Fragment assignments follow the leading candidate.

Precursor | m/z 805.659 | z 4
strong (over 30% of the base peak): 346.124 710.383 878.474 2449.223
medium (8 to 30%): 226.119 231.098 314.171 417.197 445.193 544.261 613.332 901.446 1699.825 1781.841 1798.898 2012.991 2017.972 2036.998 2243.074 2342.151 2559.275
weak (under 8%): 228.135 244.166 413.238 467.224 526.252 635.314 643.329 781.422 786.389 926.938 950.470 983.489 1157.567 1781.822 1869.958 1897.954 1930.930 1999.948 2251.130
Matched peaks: 244.17 y2, 613.33 y6, 710.38 y7, 781.42 y8, 878.47 y9, 1781.84 y17, 926.94 y18^2, 983.49 y19^2, 2037.00 y20, 2251.13 y22, 2449.22 y24, 231.10 b2, 346.12 b3, 445.19 b4, 544.26 b5, 643.33 b6, 1930.93 b18, 2017.97 b19, 2243.07 b21, 2342.15 b22, 2559.28 y25-H2O, 526.25 b5-H2O, 1999.95 b19-H2O, 417.20 a4, 226.12 QP internal, 228.14 VQ internal, 314.17 DVV internal, 413.24 DVVV internal, 467.22 PPSNA internal
Shortlist:
#1 TEDVVVQPTTIAIAPIDESPQVPAPPSNAPK with a potassium ion in place of a proton (+37.956 Da); the site is not settled (confidence 0.90)
Observed mass: 3218.607 Da

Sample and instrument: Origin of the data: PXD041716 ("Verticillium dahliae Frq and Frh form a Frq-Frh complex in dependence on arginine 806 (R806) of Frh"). Derived from Verticillium dahliae JR2. Sample conditions: strain: JR2; material: mycelium; medium: simulated xylem medium; time: 2 days; extract: GFP pull-down eluate. The sample was digested using trypsin. The instrument was Q Exactive HF. Multiply charged fragments may be listed at their singly charged m/z, since the data were charge-deconvoluted.